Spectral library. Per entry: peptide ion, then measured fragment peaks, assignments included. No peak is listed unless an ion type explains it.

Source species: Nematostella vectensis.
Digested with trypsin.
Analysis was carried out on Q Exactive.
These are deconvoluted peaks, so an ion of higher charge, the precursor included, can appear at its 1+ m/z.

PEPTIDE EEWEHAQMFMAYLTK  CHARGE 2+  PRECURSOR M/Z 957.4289
136.076 (59) imm(Y)
147.112 (39) y1
159.092 (51) imm(W)
230.150 (22) y2-H2O
248.161 (72) y2
259.092 (14) b2
361.245 (42) y3
427.161 (16) b3-H2O
445.168 (10) b3
524.309 (32) y4
574.214 (8) b4
594.740 (14) b9++
595.342 (14) y5
683.274 (13) a5
693.258 (13) b5-H2O
711.275 (20) b5
726.380 (20) y6
782.308 (36) b6
873.452 (20) y7
910.368 (21) b7
1004.496 (34) y8
1041.406 (16) b8
1132.558 (56) y9
1188.482 (28) b9
1203.586 (65) y10
1340.652 (100) y11
1390.552 (60) b11
1553.628 (26) b12
1655.768 (35) y13
Conf.: almost certain